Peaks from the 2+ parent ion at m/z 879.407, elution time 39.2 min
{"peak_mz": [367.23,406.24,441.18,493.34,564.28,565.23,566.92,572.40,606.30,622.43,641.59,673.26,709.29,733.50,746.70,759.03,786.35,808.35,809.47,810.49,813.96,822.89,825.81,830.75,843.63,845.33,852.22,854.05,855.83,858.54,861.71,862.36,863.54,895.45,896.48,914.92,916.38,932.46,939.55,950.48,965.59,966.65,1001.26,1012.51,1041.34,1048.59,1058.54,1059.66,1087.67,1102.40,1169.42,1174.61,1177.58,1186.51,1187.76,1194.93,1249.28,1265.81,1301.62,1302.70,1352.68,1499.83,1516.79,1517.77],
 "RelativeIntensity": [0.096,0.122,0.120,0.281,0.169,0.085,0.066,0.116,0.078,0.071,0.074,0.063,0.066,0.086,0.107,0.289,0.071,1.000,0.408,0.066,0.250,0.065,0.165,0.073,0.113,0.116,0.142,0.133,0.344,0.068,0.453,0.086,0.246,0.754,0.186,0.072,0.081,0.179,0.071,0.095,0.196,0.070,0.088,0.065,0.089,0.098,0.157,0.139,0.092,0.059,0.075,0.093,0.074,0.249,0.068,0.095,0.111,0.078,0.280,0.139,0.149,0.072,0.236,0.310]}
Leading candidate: IQSQDQYSPFASSSGR [very high]
Modified residues: none
Formula: C74H112N22O28
Theoretical neutral mass: 1756.8016 Da
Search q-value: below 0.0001
Protein match: Methylcrotonoyl-CoA carboxylase subunit alpha, mitochondrial (MCCC1, A0A8C0TIF6)
Residues: 528-543
Precursor neutral mass: 1756.799 Da
Order not fixed by the main ion series: S3-Q4, P9-F10, S13-R16
Matched peaks:
406.24,y4+
493.34,y5+
564.28,y6+
808.35,y8+
895.45,y9+
1058.54,y10+
1186.51,y11+
1301.62,y12+
1516.79,y14+
759.03,y14++
822.89,y15++
572.40,b5+
863.54,b7+
950.48,b8+
1265.81,b11+
1352.68,b12+
1499.83,y14-NH3+
813.96,y15-H2O++
845.33,b7-H2O+
932.46,b8-H2O+
1177.58,b10-NH3+
565.23,y6+ isotope
809.47,y8+ isotope
896.48,y9+ isotope
1302.70,y12+ isotope

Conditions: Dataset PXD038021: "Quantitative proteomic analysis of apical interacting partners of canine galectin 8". organism=Canis lupus familiaris. Digestion of the proteins employed trypsin. Measured on LTQ Orbitrap Elite (CID). Low-resolution MS/MS; allow 0.5 m/z on fragment masses.